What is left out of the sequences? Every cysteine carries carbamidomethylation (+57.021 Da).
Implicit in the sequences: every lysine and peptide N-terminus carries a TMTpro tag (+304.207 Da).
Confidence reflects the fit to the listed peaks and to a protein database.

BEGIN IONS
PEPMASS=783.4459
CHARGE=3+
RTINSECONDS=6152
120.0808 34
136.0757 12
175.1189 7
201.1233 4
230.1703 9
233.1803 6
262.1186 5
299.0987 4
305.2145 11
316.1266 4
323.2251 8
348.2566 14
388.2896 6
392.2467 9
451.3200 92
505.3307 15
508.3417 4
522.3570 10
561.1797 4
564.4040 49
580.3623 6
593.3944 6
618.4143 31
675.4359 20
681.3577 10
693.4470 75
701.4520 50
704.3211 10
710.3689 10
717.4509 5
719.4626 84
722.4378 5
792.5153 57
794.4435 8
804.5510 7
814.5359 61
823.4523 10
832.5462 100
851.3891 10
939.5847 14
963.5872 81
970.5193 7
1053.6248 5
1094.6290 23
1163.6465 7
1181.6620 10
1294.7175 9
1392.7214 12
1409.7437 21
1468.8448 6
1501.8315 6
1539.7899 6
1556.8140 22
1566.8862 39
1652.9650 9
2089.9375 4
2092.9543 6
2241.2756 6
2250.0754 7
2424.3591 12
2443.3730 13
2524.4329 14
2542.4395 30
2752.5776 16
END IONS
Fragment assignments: 120.0808: F immonium; 262.1186: int. NF; 305.2145: whole tag; 316.1266: int. SNN; 392.2467: b1; 451.3200: y1; 505.3307: b2; 564.4040: y2; 618.4143: b3; 675.4359: y3-H2O; 693.4470: y3; 701.4520: b4-H2O; 719.4626: b4; 792.5153: y4; 804.5510: a5; 814.5359: b5-H2O; 832.5462: b5; 939.5847: y5; 963.5872: b6; 1053.6248: y6; 1094.6290: b7; 1163.6465: b8-H2O; 1181.6620: b8; 1392.7214: b10-NH3; 1409.7437: b10; 1539.7899: b11-NH3; 1556.8140: b11
Call: SLLTIMMSNNFVEIK (0.99)
Modifications: only the fixed ones; Calculated monoisotopic mass: 2347.3141 Da; Intensity explained: 72%; Backbone bonds with an ion: 14 of 14; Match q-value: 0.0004; Residues the ladder does not order: none

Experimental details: The biological source of the sample is Rattus norvegicus. Experimental condition: material: hippocampus; time: aged (70 weeks old at start); tmt mix: ethanol gavage and water gavage rats; fraction: 2. Protease used: trypsin. Instrument: Q Exactive HF.